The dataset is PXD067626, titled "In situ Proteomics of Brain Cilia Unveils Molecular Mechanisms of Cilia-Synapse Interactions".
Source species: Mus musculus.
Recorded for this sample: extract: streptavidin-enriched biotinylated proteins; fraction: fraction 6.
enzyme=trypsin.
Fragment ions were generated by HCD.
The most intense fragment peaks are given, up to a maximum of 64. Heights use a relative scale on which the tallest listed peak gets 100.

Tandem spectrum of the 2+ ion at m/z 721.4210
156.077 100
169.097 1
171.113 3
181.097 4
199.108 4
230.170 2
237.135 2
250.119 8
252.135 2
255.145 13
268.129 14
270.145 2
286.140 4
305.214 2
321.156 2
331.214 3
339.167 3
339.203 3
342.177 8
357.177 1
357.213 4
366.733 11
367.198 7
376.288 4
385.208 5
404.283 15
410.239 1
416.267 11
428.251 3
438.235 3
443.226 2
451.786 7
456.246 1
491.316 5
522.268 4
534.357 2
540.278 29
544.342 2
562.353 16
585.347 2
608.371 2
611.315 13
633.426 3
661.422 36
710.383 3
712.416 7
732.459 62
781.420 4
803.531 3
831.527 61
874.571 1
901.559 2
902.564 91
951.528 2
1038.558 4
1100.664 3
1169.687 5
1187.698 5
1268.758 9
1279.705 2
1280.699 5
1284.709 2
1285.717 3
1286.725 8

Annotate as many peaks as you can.
y_1+ at 156.077 | int. AP at 169.097 | int. AV at 171.113 | int. PT-H2O at 181.097 | int. PT at 199.108 | y_2-H2O+ at 237.135 | int. APT-H2O at 252.135 | y_2+ at 255.145 | int. PTS-H2O at 268.129 | int. APT at 270.145 | int. PTS at 286.140 | cleaved tag at 305.214 | int. AVAP at 339.203 | y_3+ at 342.177 | int. APTS at 357.177 | a_1+ at 376.288 | int. PTSV at 385.208 | b_1+ at 404.283 | y_4+ at 443.226 | b_2+ at 491.316 | y_5-H2O+ at 522.268 | a_3+ at 534.357 | y_5+ at 540.278 | b_3-H2O+ at 544.342 | b_3+ at 562.353 | y_6+ at 611.315 | a_4+ at 633.426 | b_4+ at 661.422 | y_7+ at 710.383 | precursor-H2O++ at 712.416 | b_5+ at 732.459 | y_8+ at 781.420 | a_6+ at 803.531 | b_6+ at 831.527 | a_7+ at 874.571 | b_7+ at 902.564 | y_10+ at 951.528 | y_11+ at 1038.558 | b_9+ at 1100.664 | b_10-H2O+ at 1169.687 | b_10+ at 1187.698 | b_11-H2O+ at 1268.758

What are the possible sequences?
[+304.2071]-VSAVAVAPTSVH [firm]